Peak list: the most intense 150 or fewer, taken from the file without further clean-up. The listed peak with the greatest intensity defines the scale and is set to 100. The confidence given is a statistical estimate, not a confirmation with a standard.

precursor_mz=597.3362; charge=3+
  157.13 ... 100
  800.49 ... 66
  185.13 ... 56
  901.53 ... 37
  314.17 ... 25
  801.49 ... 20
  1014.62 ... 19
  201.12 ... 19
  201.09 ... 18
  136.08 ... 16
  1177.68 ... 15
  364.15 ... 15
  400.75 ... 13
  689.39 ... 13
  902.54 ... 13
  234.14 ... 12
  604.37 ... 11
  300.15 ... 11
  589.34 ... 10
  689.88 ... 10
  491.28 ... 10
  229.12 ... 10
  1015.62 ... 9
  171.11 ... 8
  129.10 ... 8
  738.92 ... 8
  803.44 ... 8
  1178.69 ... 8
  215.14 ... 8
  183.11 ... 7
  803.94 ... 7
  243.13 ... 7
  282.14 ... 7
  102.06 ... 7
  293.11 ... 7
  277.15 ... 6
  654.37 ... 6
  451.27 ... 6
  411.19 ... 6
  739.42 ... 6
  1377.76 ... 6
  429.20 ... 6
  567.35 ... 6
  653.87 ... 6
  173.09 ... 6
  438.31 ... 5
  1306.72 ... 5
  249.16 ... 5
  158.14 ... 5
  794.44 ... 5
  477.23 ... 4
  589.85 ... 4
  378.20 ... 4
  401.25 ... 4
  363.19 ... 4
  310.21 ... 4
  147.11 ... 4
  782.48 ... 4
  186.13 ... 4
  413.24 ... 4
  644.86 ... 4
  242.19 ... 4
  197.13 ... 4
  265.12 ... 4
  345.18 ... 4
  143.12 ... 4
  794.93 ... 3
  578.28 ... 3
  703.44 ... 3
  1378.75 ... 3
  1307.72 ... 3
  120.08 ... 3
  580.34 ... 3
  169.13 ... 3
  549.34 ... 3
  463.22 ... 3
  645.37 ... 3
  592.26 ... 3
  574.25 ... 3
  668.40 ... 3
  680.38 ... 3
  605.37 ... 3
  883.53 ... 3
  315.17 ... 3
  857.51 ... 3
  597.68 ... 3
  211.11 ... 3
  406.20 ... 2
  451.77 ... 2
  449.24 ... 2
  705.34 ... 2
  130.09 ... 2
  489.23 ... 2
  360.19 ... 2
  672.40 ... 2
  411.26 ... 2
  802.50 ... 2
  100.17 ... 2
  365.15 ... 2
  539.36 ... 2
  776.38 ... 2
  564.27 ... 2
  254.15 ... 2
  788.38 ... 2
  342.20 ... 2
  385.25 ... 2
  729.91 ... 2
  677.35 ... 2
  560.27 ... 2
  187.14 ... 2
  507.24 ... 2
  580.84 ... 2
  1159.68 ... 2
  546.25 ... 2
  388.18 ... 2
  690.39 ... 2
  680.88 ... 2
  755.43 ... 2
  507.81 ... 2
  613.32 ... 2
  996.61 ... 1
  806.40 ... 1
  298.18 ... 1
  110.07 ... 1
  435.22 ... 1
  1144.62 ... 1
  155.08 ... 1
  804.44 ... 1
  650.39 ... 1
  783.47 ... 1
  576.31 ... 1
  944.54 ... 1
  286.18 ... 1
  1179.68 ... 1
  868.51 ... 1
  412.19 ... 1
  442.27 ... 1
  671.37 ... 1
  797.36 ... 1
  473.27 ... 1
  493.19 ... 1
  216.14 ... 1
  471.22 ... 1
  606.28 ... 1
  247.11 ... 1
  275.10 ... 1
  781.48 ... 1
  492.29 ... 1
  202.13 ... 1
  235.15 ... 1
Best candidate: ALEVAEYLTPVLKESK, high
Monoisotopic mass: 1788.9873 Da
Explained intensity: 90%
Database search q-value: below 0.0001
Protein: Ubiquitin-like-conjugating enzyme ATG3 (ATG3, Q9NT62)
Protein's organism: Homo sapiens
Measured neutral mass: 1788.987 Da
Order taken from the database: A1-L2
Identified fragments: y1 +K at 147.11, y2 +S at 234.14, y3 +E at 363.19, y4 +K at 491.28, y5 +L at 604.37, y6 +V at 703.44, y7 +P at 800.49, y7^2 at 400.75, y8 +T at 901.53, y8^2 at 451.27, y9 +L at 1014.62, y9^2 at 507.81, y10 +Y at 1177.68, y10^2 at 589.34, y11 +E at 1306.72, y11^2 at 653.87, y12 +A at 1377.76, y12^2 at 689.39, y13^2 +V at 738.92, y14^2 +E at 803.44, b2 +AL at 185.13, b3 +E at 314.17, b4 +V at 413.24, b6 +AE at 613.32, b7 +Y at 776.38, y1-H2O at 129.10, y1-NH3 at 130.09, y2-H2O at 216.14, y3-H2O at 345.18, y3-H2O^2 at 173.09, y4-H2O at 473.27, y7-H2O at 782.48, y8-H2O at 883.53, y8-H2O^2 at 442.27, y9-H2O at 996.61, y10-H2O^2 at 580.34, y11-H2O^2 at 644.86, y12-H2O^2 at 680.38, y13-H2O^2 at 729.91, y14-H2O^2 at 794.44, a2 at 157.13, a3 at 286.18, a4 at 385.25, int VA-CO at 143.12, int PV-CO at 169.13, int VA at 171.11, int LT-CO at 187.14, int PV at 197.13, int AE at 201.09, int EV-CO at 201.12, int EV-H2O at 211.11, int LT at 215.14, int EV at 229.12, int LK at 242.19, int LE at 243.13, int YL-CO at 249.16, int EY-CO at 265.12, int EY-H2O at 275.10, int YL at 277.15, int EVA-H2O at 282.14, int EY at 293.11, int TPV at 298.18, int EVA at 300.15, int PVL at 310.21, int LEV at 342.20, int YLT-H2O at 360.19, int AEY at 364.15, int YLT at 378.20, int EYL-H2O at 388.18, int EYL at 406.20, int LTPV at 411.26, int EVAE at 429.20, int PVLK at 438.31, int VAEY at 463.22, int AEYL at 477.23, int EYLT at 507.24, int PVLKE at 567.35, Imm-E at 102.06, Imm-Y at 136.08, a2 13C at 158.14, b2 13C at 186.13, int EV-CO 13C at 202.13, y2 13C at 235.15, b3 13C at 315.17, int AEY 13C at 365.15, y7^2 13C at 401.25, y8^2 13C at 451.77, y4 13C at 492.29, y10-H2O^2 13C at 580.84, y10^2 13C at 589.85, y5 13C at 605.37, y11-H2O^2 13C at 645.37, y11^2 13C at 654.37, y12-H2O^2 13C at 680.88, y12^2 13C at 689.88, y13^2 13C at 739.42, y14-H2O^2 13C at 794.93, y7 13C at 801.49, y7 13C2 at 802.50, y14^2 13C at 803.94, y14^2 13C2 at 804.44, y8 13C at 902.54, y9 13C at 1015.62, y10 13C at 1178.69, y10 13C2 at 1179.68, y11 13C at 1307.72

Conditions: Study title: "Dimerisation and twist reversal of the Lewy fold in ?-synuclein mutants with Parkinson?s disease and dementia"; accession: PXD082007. The sample analysed here came from Homo sapiens. Experimental condition: material: brain; extract: sarkosyl-insoluble fraction; clinical group: Parkinson's disease; method: label-free LC-MS/MS, Q Exactive Plus. The proteins underwent trypsin digestion. MS/MS fragmentation: HCD.